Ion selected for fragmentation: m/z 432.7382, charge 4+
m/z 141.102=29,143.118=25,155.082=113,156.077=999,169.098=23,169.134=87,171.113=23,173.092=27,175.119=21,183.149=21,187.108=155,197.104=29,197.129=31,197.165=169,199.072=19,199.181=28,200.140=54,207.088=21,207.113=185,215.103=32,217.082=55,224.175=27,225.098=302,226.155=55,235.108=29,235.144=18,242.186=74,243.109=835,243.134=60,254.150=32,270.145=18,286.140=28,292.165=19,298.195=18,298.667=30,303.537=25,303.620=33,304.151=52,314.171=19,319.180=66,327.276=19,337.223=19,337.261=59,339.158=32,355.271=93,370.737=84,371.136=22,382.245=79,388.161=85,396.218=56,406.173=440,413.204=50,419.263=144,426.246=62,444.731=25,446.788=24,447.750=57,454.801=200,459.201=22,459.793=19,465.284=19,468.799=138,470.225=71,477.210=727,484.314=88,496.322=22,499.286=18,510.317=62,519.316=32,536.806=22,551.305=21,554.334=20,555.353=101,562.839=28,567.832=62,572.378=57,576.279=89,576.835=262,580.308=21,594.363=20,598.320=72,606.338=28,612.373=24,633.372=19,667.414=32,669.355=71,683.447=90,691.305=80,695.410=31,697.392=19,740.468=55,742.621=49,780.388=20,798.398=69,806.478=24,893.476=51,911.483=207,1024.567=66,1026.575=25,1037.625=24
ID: KLLEAKGPVTDVAYSH
P(correct): 0.99
Lower-ranked matches: nothing close
Molecular formula: C78H126N20O24 | Calculated monoisotopic mass: 1726.9254 Da | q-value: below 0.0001 | Protein match: WD repeat-containing protein 1 (Wdr1, O88342) | Taxon: Mus musculus | Measured neutral mass: 1726.924 Da | Order not fixed by the main ion series: K1-L2
Fragment ions: 156.077 y1 | 243.109 y2 | 406.173 y3 | 477.210 y4 | 576.279 y5 | 691.305 y6 | 242.186 b2 | 355.271 b3 | 484.314 b4 | 555.353 b5 | 683.447 b6 | 740.468 b7 | 370.737 b7²⁺ | 419.263 b8²⁺ | 468.799 b9²⁺ | 576.835 b11²⁺ | 225.098 y2-H2O | 388.161 y3-H2O | 459.201 y4-H2O | 224.175 b2-H2O | 337.261 b3-H2O | 169.134 b3-H2O²⁺ | 459.793 b9-H2O²⁺ | 510.317 b10-H2O²⁺ | 567.832 b11-H2O²⁺ | 327.276 a3 | 143.118 VA-CO internal | 155.082 GP internal | 171.113 VA internal | 187.108 DV-CO internal | 197.129 PV internal | 199.072 TD-H2O internal | 200.140 AK internal | 207.113 AY-CO internal | 215.103 DV internal | 217.082 TD internal | 235.108 AY internal | 243.134 LE internal | 254.150 GPV internal | 286.140 DVA internal | 314.171 LEA internal | 382.245 KGPV internal | 413.204 PVTD internal

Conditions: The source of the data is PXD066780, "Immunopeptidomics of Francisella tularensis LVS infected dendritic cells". The study identifies MHC class II peptides from Francisella tularensis presented by mouse bone marrow-derived dendritic cells infected with the LVS strain or its dsbA deletion mutant, with lipopolysaccharide-stimulated uninfected cells as controls. It also compares the proteomes of in vitro cultured LVS and LVS dsbA mutant bacteria by label-free quantitation. Data were acquired on peptides that had not been treated with a protease. Spectrometer: Q Exactive.